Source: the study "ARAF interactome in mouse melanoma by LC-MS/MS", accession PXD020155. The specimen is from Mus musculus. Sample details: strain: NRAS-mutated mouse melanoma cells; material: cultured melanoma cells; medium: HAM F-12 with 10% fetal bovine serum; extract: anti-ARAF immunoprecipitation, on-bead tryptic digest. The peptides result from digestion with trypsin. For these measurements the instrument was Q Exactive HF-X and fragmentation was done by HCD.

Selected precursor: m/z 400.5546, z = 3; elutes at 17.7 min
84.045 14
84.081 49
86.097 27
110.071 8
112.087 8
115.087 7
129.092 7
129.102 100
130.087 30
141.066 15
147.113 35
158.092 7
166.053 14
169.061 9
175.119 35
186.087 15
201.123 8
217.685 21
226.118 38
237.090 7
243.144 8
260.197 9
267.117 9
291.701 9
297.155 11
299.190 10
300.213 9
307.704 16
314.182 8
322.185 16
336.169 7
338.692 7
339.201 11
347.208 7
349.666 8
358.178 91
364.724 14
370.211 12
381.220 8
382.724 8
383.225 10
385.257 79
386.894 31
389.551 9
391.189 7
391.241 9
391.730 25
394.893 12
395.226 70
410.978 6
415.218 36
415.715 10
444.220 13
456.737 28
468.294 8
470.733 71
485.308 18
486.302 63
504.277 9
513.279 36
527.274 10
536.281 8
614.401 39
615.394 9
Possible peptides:
1) RTADRDPQLK | 0.90
Modified residues: none | Calculated monoisotopic mass: 1198.6418 Da | Mass error: +0.1 ppm | Share of listed intensity explained: 37% | Bond coverage: 4 of 9 | Source protein: Mediator of RNA polymerase II transcription subunit 24 (Med24, Q99K74) | Location: 385-394
What each peak is:
147.113: y1 +K
260.197: y2 +L
485.308: y4 +PQ
444.220: b4
358.178: b6 2+ +RD
470.733: b8 2+ +PQ
527.274: b9 2+ +L
129.102: y1-H2O
130.087: y1-NH3
370.211: y6-NH3 2+
349.666: b6-NH3 2+
339.201: int PQL
84.045: imm(Q-NH3)
84.081: imm(K-NH3)
86.097: imm(L/I)
112.087: imm(R-NH3)